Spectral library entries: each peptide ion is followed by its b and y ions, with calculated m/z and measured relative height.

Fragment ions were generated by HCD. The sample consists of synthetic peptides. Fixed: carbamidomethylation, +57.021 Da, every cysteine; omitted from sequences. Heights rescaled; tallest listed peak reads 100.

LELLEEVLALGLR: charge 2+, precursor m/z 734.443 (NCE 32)
m/z: 175.119 | RelativeIntensity: 10 | ann: y1
m/z: 243.134 | RelativeIntensity: 100 | ann: b2
m/z: 288.203 | RelativeIntensity: 3 | ann: y2
m/z: 345.224 | RelativeIntensity: 16 | ann: y3
m/z: 356.218 | RelativeIntensity: 39 | ann: b3
m/z: 458.309 | RelativeIntensity: 10 | ann: y4
m/z: 469.302 | RelativeIntensity: 2 | ann: b4
m/z: 529.346 | RelativeIntensity: 18 | ann: y5
m/z: 598.345 | RelativeIntensity: 1 | ann: b5
m/z: 642.430 | RelativeIntensity: 17 | ann: y6
m/z: 727.387 | RelativeIntensity: 1 | ann: b6
m/z: 741.498 | RelativeIntensity: 11 | ann: y7
m/z: 826.456 | RelativeIntensity: 1 | ann: b7
m/z: 870.541 | RelativeIntensity: 12 | ann: y8
m/z: 939.540 | RelativeIntensity: 1 | ann: b8
m/z: 999.583 | RelativeIntensity: 16 | ann: y9
m/z: 1010.577 | RelativeIntensity: 1 | ann: b9
m/z: 1112.667 | RelativeIntensity: 6 | ann: y10
m/z: 1123.661 | RelativeIntensity: 1 | ann: b10
m/z: 1225.751 | RelativeIntensity: 2 | ann: y11
m/z: 1354.794 | RelativeIntensity: 1 | ann: y12

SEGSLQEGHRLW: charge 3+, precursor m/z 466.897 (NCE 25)
m/z: 205.097 | RelativeIntensity: 1 | ann: y1
m/z: 217.082 | RelativeIntensity: 18 | ann: b2
m/z: 274.103 | RelativeIntensity: 1 | ann: b3
m/z: 306.174 | RelativeIntensity: 1 | ann: y4++
m/z: 318.181 | RelativeIntensity: 1 | ann: y2
m/z: 334.685 | RelativeIntensity: 1 | ann: y5++
m/z: 361.135 | RelativeIntensity: 1 | ann: b4
m/z: 399.206 | RelativeIntensity: 1 | ann: y6++
m/z: 463.236 | RelativeIntensity: 4 | ann: y7++
m/z: 474.282 | RelativeIntensity: 3 | ann: y3
m/z: 519.778 | RelativeIntensity: 6 | ann: y8++
m/z: 563.294 | RelativeIntensity: 6 | ann: y9++
m/z: 591.804 | RelativeIntensity: 100 | ann: y10++
m/z: 597.797 | RelativeIntensity: 1 | ann: b11++
m/z: 611.341 | RelativeIntensity: 2 | ann: y4
m/z: 656.326 | RelativeIntensity: 8 | ann: y11++
m/z: 668.363 | RelativeIntensity: 7 | ann: y5
m/z: 797.405 | RelativeIntensity: 8 | ann: y6
m/z: 925.464 | RelativeIntensity: 3 | ann: y7
m/z: 1038.548 | RelativeIntensity: 1 | ann: y8

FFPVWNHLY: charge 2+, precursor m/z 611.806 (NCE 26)
m/z: 182.081 | RelativeIntensity: 3 | ann: y1
m/z: 295.144 | RelativeIntensity: 13 | ann: b2
m/z: 392.197 | RelativeIntensity: 1 | ann: b3
m/z: 416.211 | RelativeIntensity: 1 | ann: y6++
m/z: 432.224 | RelativeIntensity: 2 | ann: y3
m/z: 464.737 | RelativeIntensity: 100 | ann: y7++
m/z: 491.265 | RelativeIntensity: 1 | ann: b4
m/z: 521.269 | RelativeIntensity: 1 | ann: b8++
m/z: 538.272 | RelativeIntensity: 5 | ann: y8++
m/z: 546.267 | RelativeIntensity: 2 | ann: y4
m/z: 677.345 | RelativeIntensity: 1 | ann: b5
m/z: 732.346 | RelativeIntensity: 13 | ann: y5
m/z: 831.415 | RelativeIntensity: 5 | ann: y6
m/z: 928.468 | RelativeIntensity: 57 | ann: y7
m/z: 1041.531 | RelativeIntensity: 1 | ann: b8
m/z: 1075.536 | RelativeIntensity: 1 | ann: y8

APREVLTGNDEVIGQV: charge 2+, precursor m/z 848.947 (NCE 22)
m/z: 118.086 | RelativeIntensity: 1 | ann: y1
m/z: 169.097 | RelativeIntensity: 1 | ann: b2
m/z: 246.145 | RelativeIntensity: 35 | ann: y2
m/z: 303.166 | RelativeIntensity: 78 | ann: y3
m/z: 325.198 | RelativeIntensity: 3 | ann: b3
m/z: 416.250 | RelativeIntensity: 71 | ann: y4
m/z: 454.241 | RelativeIntensity: 4 | ann: b4
m/z: 515.319 | RelativeIntensity: 12 | ann: y5
m/z: 527.270 | RelativeIntensity: 5 | ann: b10++
m/z: 553.309 | RelativeIntensity: 20 | ann: b5
m/z: 591.791 | RelativeIntensity: 44 | ann: b11++
m/z: 641.325 | RelativeIntensity: 94 | ann: b12++
m/z: 644.361 | RelativeIntensity: 5 | ann: y6
m/z: 666.393 | RelativeIntensity: 30 | ann: b6
m/z: 697.867 | RelativeIntensity: 64 | ann: b13++
m/z: 726.378 | RelativeIntensity: 19 | ann: b14++
m/z: 759.388 | RelativeIntensity: 3 | ann: y7
m/z: 767.441 | RelativeIntensity: 21 | ann: b7
m/z: 790.407 | RelativeIntensity: 100 | ann: b15++
m/z: 813.428 | RelativeIntensity: 4 | ann: y15++
m/z: 824.462 | RelativeIntensity: 4 | ann: b8
m/z: 873.431 | RelativeIntensity: 1 | ann: y8
m/z: 930.453 | RelativeIntensity: 7 | ann: y9
m/z: 938.505 | RelativeIntensity: 7 | ann: b9
m/z: 1031.500 | RelativeIntensity: 10 | ann: y10
m/z: 1053.532 | RelativeIntensity: 8 | ann: b10
m/z: 1144.584 | RelativeIntensity: 6 | ann: y11
m/z: 1182.575 | RelativeIntensity: 20 | ann: b11
m/z: 1243.653 | RelativeIntensity: 1 | ann: y12
m/z: 1281.643 | RelativeIntensity: 72 | ann: b12
m/z: 1394.727 | RelativeIntensity: 66 | ann: b13
m/z: 1451.749 | RelativeIntensity: 23 | ann: b14

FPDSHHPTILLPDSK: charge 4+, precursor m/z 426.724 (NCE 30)
m/z: 147.113 | RelativeIntensity: 14 | ann: y1
m/z: 223.616 | RelativeIntensity: 37 | ann: y4++
m/z: 234.145 | RelativeIntensity: 67 | ann: y2
m/z: 245.128 | RelativeIntensity: 5 | ann: b2
m/z: 280.158 | RelativeIntensity: 1 | ann: y5++
m/z: 349.172 | RelativeIntensity: 24 | ann: y3
m/z: 360.155 | RelativeIntensity: 1 | ann: b3
m/z: 361.156 | RelativeIntensity: 4 | ann: b6++
m/z: 409.683 | RelativeIntensity: 2 | ann: b7++
m/z: 446.225 | RelativeIntensity: 100 | ann: y4
m/z: 460.206 | RelativeIntensity: 46 | ann: b8++
m/z: 516.749 | RelativeIntensity: 40 | ann: b9++
m/z: 559.309 | RelativeIntensity: 19 | ann: y5
m/z: 573.291 | RelativeIntensity: 20 | ann: b10++
m/z: 584.246 | RelativeIntensity: 2 | ann: b5
m/z: 672.393 | RelativeIntensity: 2 | ann: y6
m/z: 721.305 | RelativeIntensity: 16 | ann: b6
m/z: 919.406 | RelativeIntensity: 4 | ann: b8
m/z: 1032.490 | RelativeIntensity: 9 | ann: b9

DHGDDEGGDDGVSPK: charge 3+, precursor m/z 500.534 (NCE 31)
m/z: 127.050 | RelativeIntensity: 10 | ann: b2++
m/z: 147.113 | RelativeIntensity: 27 | ann: y1
m/z: 244.166 | RelativeIntensity: 82 | ann: y2
m/z: 253.093 | RelativeIntensity: 31 | ann: b2
m/z: 301.661 | RelativeIntensity: 7 | ann: y6++
m/z: 310.115 | RelativeIntensity: 5 | ann: b3
m/z: 331.198 | RelativeIntensity: 96 | ann: y3
m/z: 335.109 | RelativeIntensity: 18 | ann: b6++
m/z: 363.620 | RelativeIntensity: 15 | ann: b7++
m/z: 392.131 | RelativeIntensity: 5 | ann: b8++
m/z: 425.142 | RelativeIntensity: 22 | ann: b4
m/z: 487.287 | RelativeIntensity: 79 | ann: y5
m/z: 540.168 | RelativeIntensity: 100 | ann: b5
m/z: 602.314 | RelativeIntensity: 85 | ann: y6
m/z: 669.211 | RelativeIntensity: 55 | ann: b6
m/z: 717.341 | RelativeIntensity: 43 | ann: y7
m/z: 726.233 | RelativeIntensity: 20 | ann: b7
m/z: 774.363 | RelativeIntensity: 33 | ann: y8
m/z: 783.254 | RelativeIntensity: 16 | ann: b8
m/z: 831.384 | RelativeIntensity: 42 | ann: y9
m/z: 898.281 | RelativeIntensity: 9 | ann: b9
m/z: 1070.329 | RelativeIntensity: 7 | ann: b11